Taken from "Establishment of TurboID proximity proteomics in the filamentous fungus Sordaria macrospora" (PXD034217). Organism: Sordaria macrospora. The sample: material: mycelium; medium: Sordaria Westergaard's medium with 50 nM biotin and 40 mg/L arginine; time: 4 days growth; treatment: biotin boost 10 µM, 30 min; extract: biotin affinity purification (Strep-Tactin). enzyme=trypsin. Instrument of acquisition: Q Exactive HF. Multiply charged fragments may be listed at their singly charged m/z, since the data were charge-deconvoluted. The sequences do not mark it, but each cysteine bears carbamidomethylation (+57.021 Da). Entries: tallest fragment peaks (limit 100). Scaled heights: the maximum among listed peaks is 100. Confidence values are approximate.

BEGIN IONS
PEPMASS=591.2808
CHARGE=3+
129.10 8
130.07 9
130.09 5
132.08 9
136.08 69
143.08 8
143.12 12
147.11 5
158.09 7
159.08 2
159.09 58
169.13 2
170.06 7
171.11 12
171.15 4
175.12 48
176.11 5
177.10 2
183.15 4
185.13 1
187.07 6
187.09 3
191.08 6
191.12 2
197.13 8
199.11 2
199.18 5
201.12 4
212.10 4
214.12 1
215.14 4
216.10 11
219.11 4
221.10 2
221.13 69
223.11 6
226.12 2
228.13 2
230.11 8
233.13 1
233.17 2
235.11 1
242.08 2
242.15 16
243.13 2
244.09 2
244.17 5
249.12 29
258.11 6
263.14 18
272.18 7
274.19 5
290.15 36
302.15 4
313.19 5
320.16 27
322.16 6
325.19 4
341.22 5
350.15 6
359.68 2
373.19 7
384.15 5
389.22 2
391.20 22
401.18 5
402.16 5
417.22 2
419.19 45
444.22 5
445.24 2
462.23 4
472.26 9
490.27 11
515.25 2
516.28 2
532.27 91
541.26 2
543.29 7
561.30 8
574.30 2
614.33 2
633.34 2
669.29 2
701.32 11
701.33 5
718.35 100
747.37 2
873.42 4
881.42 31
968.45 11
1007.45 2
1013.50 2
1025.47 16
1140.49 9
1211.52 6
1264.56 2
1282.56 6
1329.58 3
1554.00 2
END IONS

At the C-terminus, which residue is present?
Arginine, written R.

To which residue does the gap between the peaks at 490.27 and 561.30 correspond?
A residue mass of 71.04, that of alanine (A), matches the observed gap of 71.03.

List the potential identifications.
TFAAVAADGSYWLEDR
Confidence: 0.99
Other possibilities: none

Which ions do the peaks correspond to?
imm Y at 136.08, int AA at 143.08, int AV-CO at 143.12, y1-NH3+ at 158.09, int AD-CO at 159.08, imm W at 159.09, int AV at 171.11, y1+ at 175.12, int AD at 187.07, int FA-CO at 191.12, int LE-CO at 215.14, int FA at 219.11, a2+ at 221.13, int AAV at 242.15, int LE at 243.13, int ADG at 244.09, b2+ at 249.12, int AAD at 258.11, y2+ at 290.15, b3-H2O+ at 302.15, int AAVA at 313.19, b3+ at 320.16, int YW-CO at 322.16, int YW at 350.15, y5++ at 359.68, b4-H2O+ at 373.19, int FAAV at 389.22, b4+ at 391.20, y3-H2O+ at 401.18, y3-NH3+ at 402.16, y3+ at 419.19, b5-H2O+ at 472.26, b5+ at 490.27, y4-NH3+ at 515.25, y4+ at 532.27, b6-H2O+ at 543.29, b6+ at 561.30, b7-H2O+ at 614.33, y5-NH3+ at 701.32, y5+ at 718.35, b8+ at 747.37, b10-H2O+ at 873.42, y6+ at 881.42, y7+ at 968.45, y8+ at 1025.47, y9+ at 1140.49, y11-H2O+ at 1264.56, y11+ at 1282.56

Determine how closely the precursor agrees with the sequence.
The error is -0.4 ppm, given a calculated m/z of 591.2810.

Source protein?
BPL/LPL catalytic domain-containing protein (SMACR_00725, A0A8S9A2F1), residues 313 to 328.